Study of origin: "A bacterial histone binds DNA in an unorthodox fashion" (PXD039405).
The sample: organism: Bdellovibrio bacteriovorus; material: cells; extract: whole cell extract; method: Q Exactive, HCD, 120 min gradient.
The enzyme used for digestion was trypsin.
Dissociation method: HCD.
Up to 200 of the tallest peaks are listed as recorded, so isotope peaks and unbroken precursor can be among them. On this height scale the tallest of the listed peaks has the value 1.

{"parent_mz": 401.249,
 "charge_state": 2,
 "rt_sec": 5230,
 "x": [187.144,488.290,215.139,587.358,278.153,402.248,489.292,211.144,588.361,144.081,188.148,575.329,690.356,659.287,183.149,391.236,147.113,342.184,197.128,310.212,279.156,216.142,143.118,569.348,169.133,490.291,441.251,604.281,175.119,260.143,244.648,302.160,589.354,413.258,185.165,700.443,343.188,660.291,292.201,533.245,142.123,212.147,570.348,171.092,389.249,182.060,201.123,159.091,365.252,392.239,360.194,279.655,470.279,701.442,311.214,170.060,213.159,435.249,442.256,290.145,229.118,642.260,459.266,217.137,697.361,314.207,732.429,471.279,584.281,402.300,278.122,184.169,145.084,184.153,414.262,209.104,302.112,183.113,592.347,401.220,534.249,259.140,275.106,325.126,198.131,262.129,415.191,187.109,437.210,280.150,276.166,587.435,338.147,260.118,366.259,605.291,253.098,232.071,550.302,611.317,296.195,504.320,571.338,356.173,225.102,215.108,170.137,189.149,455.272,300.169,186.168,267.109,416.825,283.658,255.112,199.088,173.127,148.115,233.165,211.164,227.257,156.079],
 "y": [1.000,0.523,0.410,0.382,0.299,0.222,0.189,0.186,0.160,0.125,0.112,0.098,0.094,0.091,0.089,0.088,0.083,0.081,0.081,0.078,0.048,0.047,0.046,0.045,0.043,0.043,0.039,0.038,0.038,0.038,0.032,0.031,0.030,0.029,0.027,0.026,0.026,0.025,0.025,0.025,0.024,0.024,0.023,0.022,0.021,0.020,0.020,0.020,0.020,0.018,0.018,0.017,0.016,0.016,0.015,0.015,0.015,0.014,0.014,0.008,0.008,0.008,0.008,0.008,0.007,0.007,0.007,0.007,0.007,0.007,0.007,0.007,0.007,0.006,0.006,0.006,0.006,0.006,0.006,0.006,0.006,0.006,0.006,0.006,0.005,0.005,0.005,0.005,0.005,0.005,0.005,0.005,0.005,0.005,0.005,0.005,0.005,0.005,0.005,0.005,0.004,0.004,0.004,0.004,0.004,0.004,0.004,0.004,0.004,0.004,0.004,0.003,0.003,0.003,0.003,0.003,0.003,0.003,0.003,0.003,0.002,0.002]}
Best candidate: TLVPLMK
Confidence in the match: very strong, 99%
Bond coverage: 6 of 6; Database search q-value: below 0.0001; Source protein: Glutamate--tRNA ligase (gltX, Q6MKR6); Location: 469-475
Identified fragments:
  147.113 y1
  148.115 y1 iso1
  183.149 internal PL-CO
  184.153 internal PL-CO iso1
  185.165 internal LV-CO
  186.168 internal LV-CO iso1
  187.144 a2
  188.148 a2 iso1
  189.149 a2 iso2
  197.128 b2-H2O
  198.131 b2-H2O iso1
  211.144 internal PL
  212.147 internal PL iso1
  213.159 internal LV
  215.139 b2
  216.142 b2 iso1
  244.648 y4 2+
  260.143 y2-H2O
  278.153 y2
  279.156 y2 iso1
  296.195 b3-H2O
  310.212 internal LVP
  311.214 internal LVP iso1
  314.207 b3
  342.184 internal PLM
  343.188 internal PLM iso1
  391.236 y3
  392.239 y3 iso1
  441.251 internal VPLM
  442.256 internal VPLM iso1
  470.279 y4-H2O
  471.279 y4-H2O iso1
  488.290 y4
  489.292 y4 iso1
  490.291 y4 iso2
  587.358 y5
  588.361 y5 iso1
  700.443 y6
  701.442 y6 iso1